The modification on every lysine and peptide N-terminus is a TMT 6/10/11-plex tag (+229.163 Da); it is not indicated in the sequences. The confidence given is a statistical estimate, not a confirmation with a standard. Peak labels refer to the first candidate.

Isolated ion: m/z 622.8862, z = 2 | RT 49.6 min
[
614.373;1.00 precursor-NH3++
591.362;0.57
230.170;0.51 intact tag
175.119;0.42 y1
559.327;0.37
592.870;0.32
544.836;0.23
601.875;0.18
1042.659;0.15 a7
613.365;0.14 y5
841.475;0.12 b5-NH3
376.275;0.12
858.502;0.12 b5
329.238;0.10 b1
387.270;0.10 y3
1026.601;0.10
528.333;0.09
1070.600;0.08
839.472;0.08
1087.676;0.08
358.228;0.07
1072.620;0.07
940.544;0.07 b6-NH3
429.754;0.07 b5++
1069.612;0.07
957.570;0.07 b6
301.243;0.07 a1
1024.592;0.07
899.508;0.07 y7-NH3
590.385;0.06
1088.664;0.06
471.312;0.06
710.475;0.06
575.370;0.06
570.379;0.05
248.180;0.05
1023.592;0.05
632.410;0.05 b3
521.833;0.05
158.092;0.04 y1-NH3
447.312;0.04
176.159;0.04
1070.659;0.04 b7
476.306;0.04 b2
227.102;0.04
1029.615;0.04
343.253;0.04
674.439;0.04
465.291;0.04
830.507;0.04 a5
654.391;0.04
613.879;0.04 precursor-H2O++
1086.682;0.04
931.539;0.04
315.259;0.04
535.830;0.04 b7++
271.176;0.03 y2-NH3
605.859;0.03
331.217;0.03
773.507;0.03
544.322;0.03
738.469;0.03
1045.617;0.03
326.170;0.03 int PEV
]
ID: VFRPEVIR [0.95]
Elemental formula: C55[13C]4H98N15[15N]O13; Calculated mass: 1243.7604 Da; Explained intensity: 48%; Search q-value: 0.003; Precursor neutral mass: 1243.758 Da; Stretches of unproven order: P4-E5

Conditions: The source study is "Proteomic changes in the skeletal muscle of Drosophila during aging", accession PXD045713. The biological source of the sample is Drosophila melanogaster. The protease here was trypsin. The spectra come from Orbitrap Fusion, and fragmentation was by HCD.